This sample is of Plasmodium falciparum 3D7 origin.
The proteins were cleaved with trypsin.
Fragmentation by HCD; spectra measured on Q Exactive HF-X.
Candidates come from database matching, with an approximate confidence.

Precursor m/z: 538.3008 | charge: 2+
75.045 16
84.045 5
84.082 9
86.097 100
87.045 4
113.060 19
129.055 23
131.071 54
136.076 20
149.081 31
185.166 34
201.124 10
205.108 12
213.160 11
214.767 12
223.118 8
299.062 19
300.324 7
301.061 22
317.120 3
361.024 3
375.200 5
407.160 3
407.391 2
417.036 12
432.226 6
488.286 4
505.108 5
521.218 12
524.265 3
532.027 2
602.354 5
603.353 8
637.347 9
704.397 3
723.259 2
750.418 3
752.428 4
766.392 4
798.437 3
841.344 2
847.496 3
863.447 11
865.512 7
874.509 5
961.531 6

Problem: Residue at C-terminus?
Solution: Residue: arginine (R).

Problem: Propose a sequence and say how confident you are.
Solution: {"IVPELYWR": "fairly high"}

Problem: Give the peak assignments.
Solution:
ion	m/z
imm(E-H2O)	84.05
imm(L/I)	86.10
imm(Y)	136.08
a2	185.17
b2	213.16
y6²⁺	432.23
y3	524.27
y4	637.35
y5	766.39
y6	863.45

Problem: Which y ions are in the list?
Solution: y3, y4, y5 and y6.

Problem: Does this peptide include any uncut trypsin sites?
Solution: Missed sites: 0.